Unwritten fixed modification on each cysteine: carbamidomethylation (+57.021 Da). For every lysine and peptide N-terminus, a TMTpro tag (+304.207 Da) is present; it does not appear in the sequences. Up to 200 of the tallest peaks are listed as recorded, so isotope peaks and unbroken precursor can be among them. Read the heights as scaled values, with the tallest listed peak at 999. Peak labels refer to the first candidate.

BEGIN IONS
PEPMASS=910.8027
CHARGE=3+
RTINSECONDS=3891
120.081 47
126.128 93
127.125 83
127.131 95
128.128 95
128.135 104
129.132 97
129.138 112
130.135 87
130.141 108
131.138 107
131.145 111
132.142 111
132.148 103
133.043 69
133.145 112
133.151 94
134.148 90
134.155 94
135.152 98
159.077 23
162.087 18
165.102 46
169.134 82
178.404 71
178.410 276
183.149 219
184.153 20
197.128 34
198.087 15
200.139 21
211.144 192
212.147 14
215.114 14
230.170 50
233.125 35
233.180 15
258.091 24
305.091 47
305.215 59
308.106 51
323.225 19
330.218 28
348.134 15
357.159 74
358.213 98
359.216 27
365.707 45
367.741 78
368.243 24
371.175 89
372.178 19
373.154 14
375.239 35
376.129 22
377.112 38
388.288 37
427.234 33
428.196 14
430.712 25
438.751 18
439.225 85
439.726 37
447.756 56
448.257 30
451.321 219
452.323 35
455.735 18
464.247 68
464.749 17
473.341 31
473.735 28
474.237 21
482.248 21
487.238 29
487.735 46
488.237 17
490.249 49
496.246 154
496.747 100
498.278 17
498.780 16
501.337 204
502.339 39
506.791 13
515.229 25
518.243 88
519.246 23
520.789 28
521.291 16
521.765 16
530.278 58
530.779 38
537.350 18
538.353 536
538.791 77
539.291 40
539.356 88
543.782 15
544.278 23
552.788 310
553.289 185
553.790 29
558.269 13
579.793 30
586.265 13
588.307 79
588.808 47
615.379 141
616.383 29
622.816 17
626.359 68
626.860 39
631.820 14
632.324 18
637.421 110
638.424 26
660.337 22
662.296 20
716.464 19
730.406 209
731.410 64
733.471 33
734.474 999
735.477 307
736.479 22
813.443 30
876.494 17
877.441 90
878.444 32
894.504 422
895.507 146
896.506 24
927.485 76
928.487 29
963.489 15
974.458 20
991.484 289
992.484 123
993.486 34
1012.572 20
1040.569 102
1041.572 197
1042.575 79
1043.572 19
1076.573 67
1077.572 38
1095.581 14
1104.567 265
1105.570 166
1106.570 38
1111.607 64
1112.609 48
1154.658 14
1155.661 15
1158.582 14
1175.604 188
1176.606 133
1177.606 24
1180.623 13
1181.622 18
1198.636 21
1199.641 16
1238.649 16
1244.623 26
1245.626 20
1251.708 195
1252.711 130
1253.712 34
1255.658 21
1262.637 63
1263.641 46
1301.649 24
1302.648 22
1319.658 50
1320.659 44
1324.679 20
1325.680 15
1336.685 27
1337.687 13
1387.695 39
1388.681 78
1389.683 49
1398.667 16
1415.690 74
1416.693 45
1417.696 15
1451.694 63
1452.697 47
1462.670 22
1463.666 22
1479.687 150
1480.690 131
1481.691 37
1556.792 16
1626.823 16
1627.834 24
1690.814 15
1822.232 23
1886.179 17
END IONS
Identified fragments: 734.474 is y4 | 538.353 is y2 | 894.504 is y5 | 735.477 is y4 isotope | 991.484 is b6 | 1104.567 is b7 | 183.149 is internal-PL-CO | 451.321 is y1 | 730.406 is b4 | 501.337 is b2 | 1041.572 is y6 | 1251.708 is y8 | 211.144 is internal-PL | 1175.604 is b8 | 1105.570 is b7 isotope | 1479.687 is b11 | 895.507 is y5 isotope | 615.379 is b3 | 1176.606 is b8 isotope | 1480.690 is b11 isotope | 1252.711 is y8 isotope | 992.484 is b6 isotope | 129.138 is tag reporter | 133.145 is tag reporter | 132.142 is tag reporter | 131.145 is tag reporter | 637.421 is y3 | 130.141 is tag reporter | 131.138 is tag reporter | 128.135 is tag reporter | 132.148 is tag reporter | 1040.569 is b7-CH4SO | 135.152 is tag reporter | 358.213 is internal-PLF | 129.132 is tag reporter | 127.131 is tag reporter | 128.128 is tag reporter | 133.151 is tag reporter | 134.155 is tag reporter | 126.128 is tag reporter | 134.148 is tag reporter | 877.441 is b5 | 371.175 is internal-CPL | 518.243 is internal-CPLF | 539.356 is y2 isotope | 130.135 is tag reporter | 127.125 is tag reporter | 169.134 is internal-PV-CO | 1042.575 is y6 isotope | 367.741 is y4 2+ | 927.485 is y14 2+ | 357.159 is internal-CPV | 1415.690 is b11-CH4SO | 133.043 is immonium C(cam) | 626.359 is y8 2+ | 1076.573 is a7 | 731.410 is b4 isotope | 1111.607 is b8-CH4SO | 1262.637 is b9 | 1451.694 is a11 | 305.215 is tag ion | 447.756 is y5 2+ | 308.106 is internal-FC | 1319.658 is b10 | 1112.609 is b8-CH4SO isotope | 1452.697 is a11 isotope | 120.081 is immonium F | 305.091 is internal-SGC | 1263.641 is b9 isotope | 1416.693 is b11-CH4SO isotope | 1320.659 is b10 isotope | 502.339 is b2 isotope | 626.860 is y8 2+ isotope | 1077.572 is a7 isotope | 1106.570 is b7 2nd isotope | 377.112 is internal-NDM(+15.99) | 1481.691 is b11 2nd isotope | 452.323 is y1 isotope | 1253.712 is y8 2nd isotope | 197.128 is internal-PV | 993.486 is b6 2nd isotope | 878.444 is b5 isotope | 473.341 is a2 | 813.443 is b5-CH4SO | 448.257 is y5 2+ isotope | 616.383 is b3 isotope | 359.216 is internal-PLF isotope | 638.424 is y3 isotope | 1244.623 is b9-H2O | 368.243 is y4 2+ isotope | 1301.649 is b10-H2O | 258.091 is internal-CP | 1627.834 is y12 isotope | 1177.606 is b8 2nd isotope | 896.506 is y5 2nd isotope | 159.077 is internal-AS | 519.246 is internal-CPLF isotope | 1462.670 is b11-NH3 | 376.129 is internal-ASGC | 736.479 is y4 2nd isotope | 1302.648 is b10-H2O isotope | 1463.666 is b11-NH3 isotope | 1198.636 is b9-CH4SO | 1255.658 is b10-CH4SO | 1245.626 is b9-H2O isotope | 184.153 is internal-PL-CO isotope | 974.458 is b6-NH3 | 372.178 is internal-CPL isotope | 1043.572 is y6 2nd isotope | 716.464 is y4-H2O | 438.751 is y5-H2O 2+ | 876.494 is y5-H2O | 1199.641 is b9-CH4SO isotope | 1626.823 is y12 | 963.489 is a6 | 1417.696 is b11-CH4SO 2nd isotope | 1155.661 is y7 isotope | 212.147 is internal-PL isotope | 1158.582 is b8-NH3 | 428.196 is internal-GCPL | 1154.658 is y7
First choice: PVNDM(+15.99)NIASGCPLFCPVSK
Certainty: 0.99
Monoisotopic mass: 2729.3836 Da
Error: +1.0 ppm
Bonds covered: 17 of 18
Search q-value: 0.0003
Taxon: Homo sapiens
Observed mass: 2729.386 Da

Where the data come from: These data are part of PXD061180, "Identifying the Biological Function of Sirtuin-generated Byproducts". The sample was prepared from Homo sapiens. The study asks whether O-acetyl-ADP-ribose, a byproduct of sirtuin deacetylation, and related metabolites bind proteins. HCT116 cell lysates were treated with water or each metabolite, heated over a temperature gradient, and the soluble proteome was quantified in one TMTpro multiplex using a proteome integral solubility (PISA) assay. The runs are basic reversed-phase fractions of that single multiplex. The sample: strain: HCT116; material: cell lysate; extract: soluble fraction after 48-58 °C heat gradient; multiplexed treatments: water control, O-acetyl-ADP-ribose, ADP-ribose, nicotinamide, NAD, AMP (1 mM each). Protease for the digest: trypsin. Note that the data were acquired on Orbitrap Fusion Lumos with HCD fragmentation.